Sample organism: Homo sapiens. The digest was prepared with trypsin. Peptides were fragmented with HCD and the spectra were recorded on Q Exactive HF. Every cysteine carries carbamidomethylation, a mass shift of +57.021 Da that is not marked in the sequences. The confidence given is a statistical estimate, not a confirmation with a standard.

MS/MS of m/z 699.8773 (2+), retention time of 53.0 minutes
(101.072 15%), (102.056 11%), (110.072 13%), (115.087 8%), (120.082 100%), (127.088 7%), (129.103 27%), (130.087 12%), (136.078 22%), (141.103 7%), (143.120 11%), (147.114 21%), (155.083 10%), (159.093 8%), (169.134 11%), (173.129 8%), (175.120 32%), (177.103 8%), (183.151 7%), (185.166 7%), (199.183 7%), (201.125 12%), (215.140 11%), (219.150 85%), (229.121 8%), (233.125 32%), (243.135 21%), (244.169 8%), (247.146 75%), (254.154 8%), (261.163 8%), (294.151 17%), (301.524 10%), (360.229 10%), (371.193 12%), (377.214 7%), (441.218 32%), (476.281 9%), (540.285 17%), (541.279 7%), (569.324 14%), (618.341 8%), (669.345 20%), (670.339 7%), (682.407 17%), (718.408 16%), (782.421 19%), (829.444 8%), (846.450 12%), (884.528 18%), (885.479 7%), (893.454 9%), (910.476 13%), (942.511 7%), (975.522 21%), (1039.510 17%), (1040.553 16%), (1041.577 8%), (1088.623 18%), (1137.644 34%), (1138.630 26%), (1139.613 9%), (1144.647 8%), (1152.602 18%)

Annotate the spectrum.
mz,ion
101.072,immonium Q
102.056,immonium E
120.082,immonium F
129.103,y1-H2O
130.087,y1-NH3
147.114,y1
201.125,int EV-CO
215.140,int LQ[Deamidated]-CO
219.150,a2
229.121,int EV
243.135,int LQ[Deamidated]
247.146,b2
261.163,int FL
294.151,y2
360.229,b3
371.193,int LQ[Deamidated]Q
441.218,y3
540.285,y4
782.421,y6
893.454,y7-NH3
910.476,y7
975.522,y8-CH4SO
1039.510,y8
1152.602,y9

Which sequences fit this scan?
VFLQ[Deamidated]QLEVFM[Oxidation]K - 98%